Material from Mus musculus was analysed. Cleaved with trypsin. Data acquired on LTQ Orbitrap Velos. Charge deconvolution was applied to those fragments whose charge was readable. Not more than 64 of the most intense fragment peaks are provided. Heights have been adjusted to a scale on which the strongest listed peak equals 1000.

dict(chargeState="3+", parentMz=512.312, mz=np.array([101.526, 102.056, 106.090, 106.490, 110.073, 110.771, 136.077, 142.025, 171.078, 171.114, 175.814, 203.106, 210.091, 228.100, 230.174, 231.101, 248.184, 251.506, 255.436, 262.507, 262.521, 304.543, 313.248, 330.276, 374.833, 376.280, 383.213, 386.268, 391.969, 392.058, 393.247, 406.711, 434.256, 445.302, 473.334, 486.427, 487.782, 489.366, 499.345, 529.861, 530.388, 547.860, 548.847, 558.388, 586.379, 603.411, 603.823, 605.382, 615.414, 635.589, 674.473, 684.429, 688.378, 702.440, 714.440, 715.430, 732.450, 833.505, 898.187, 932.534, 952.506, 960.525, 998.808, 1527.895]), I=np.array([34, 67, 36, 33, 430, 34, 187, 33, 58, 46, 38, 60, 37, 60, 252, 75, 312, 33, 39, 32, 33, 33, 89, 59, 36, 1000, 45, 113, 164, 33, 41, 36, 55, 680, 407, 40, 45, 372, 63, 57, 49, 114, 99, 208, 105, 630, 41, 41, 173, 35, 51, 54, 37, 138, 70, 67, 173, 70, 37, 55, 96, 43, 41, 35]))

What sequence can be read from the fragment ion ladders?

A precursor at m/z 512.312 with charge 3+ means a neutral mass of 1533.914 Da.

y series, read from the C-terminus, beginning at water plus a proton (19.018):
y1 376.280: +357.262 = K(+229.16)
y2 489.366: +113.086 = L/I
y3 603.411: +114.045 = N
y4 732.450: +129.039 = E
y5 833.505: +101.055 = T
What remains between the final y ion and the whole peptide (MH+)? 701.42 = an unassigned stretch

b ions in order from the N-terminus, measured from a proton (1.007):
b2 445.302: +444.295 = possibly K(+229.16) + S (order not shown)
b3 558.388: +113.086 = L/I
b4 615.414: +57.026 = G
b5 702.440: +87.026 = S
b7 932.534: +230.094 = possibly E + T, or M + V (order not shown)
Last b -> MH+ - H2O (whole peptide): 584.38 = an unassigned stretch

Partial sequence: <gap 444.295>LGSTENLK(+229.16). Each L may be isoleucine.

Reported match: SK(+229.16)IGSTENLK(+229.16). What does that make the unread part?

444.295 Da is SK(+229.16), whose residues add up to 444.290.
The whole peptide comes to 1533.913 Da, against 1533.914 measured.

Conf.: confident
Peak labels: 102.056 immonium E, 171.114 int. IG, 203.106 int. TE-CO, 230.174 intact tag, 231.101 int. TE, 376.280 y1, 393.247 b6-H2O^2, 445.302 b2, 489.366 y2, 530.388 a3, 558.388 b3, 586.379 y3-NH3, 603.411 y3, 615.414 b4, 684.429 b5-H2O, 702.440 b5, 714.440 y4-H2O, 715.430 y4-NH3, 732.450 y4, 833.505 y5, 932.534 b7, 960.525 y7-NH3